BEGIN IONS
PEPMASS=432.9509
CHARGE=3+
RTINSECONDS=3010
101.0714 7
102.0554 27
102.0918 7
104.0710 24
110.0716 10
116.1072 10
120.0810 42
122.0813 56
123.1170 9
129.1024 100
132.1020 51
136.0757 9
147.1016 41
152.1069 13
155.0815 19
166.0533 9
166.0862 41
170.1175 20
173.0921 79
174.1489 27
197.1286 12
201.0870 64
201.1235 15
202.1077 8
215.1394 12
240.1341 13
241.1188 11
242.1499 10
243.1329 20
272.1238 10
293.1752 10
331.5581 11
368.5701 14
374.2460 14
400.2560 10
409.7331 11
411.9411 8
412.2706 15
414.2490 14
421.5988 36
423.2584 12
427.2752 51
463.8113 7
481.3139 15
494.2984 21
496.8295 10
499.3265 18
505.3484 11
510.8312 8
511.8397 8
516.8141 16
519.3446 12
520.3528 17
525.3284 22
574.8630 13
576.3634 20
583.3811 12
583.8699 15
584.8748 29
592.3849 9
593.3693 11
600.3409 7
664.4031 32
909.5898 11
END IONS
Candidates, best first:
1. KEILLRKGVQL (high)
Mods: none
Intensity explained: 24%
Bonds covered: 5 of 10
Organism: Homo sapiens
Stretches of unproven order: L4-V9
What each peak is: imm Q (101.0714); imm E (102.0554); y1 (132.1020); b2-H2O (240.1341); b2-NH3 (241.1188); y2-H2O (242.1499); y2-NH3 (243.1329); precursor-NH3+++ (427.2752); y8++ (463.8113); b9-NH3++ (510.8312); y9-NH3++ (511.8397); b9++ (519.3446); y9++ (520.3528); b10-NH3++ (574.8630); y10-NH3++ (576.3634); y10++ (584.8748); y8-NH3 (909.5898)

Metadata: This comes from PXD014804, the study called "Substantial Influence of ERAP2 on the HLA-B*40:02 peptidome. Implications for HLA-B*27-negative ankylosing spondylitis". Biological source: Homo sapiens. Recorded for this sample: strain: HMy2.C1R transfected with HLA-B*40:02; material: B lymphoblastoid cells; extract: HLA class I-bound peptides (W6/32 immunoaffinity, acid elution). There was no protease digestion in this experiment. MS2 spectra: HCD, acquired on Q Exactive.